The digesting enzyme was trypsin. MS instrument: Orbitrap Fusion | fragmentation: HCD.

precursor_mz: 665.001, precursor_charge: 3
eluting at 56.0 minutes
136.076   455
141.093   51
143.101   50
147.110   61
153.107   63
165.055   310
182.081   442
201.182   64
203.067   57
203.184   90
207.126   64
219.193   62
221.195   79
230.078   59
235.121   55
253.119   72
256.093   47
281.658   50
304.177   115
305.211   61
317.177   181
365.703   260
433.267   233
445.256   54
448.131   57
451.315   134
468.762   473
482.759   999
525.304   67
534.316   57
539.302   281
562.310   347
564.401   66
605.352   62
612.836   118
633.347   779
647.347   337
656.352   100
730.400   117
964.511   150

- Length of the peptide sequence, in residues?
  The peptide has 15 residues.

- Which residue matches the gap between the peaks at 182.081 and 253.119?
  The step is 71.038; alanine (A) has residue mass 71.037 and matches it.

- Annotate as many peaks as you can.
  y1 (182.08), y2 (253.12), b1 (433.27), b2 (562.31), b3 (633.35), b4 (730.40), b6 (964.51), b6(2+) (482.76), b7(2+) (539.30), b8(2+) (612.84), b9(2+) (656.35), b9-H2O(2+) (647.35), a2 (534.32), a3 (605.35), internal SD (203.07), internal DN (230.08), internal PPHI (445.26), immonium Y (136.08), tag ion (305.21)

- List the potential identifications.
  (+304.21)-QEAPPHIFSISDNAY (confident)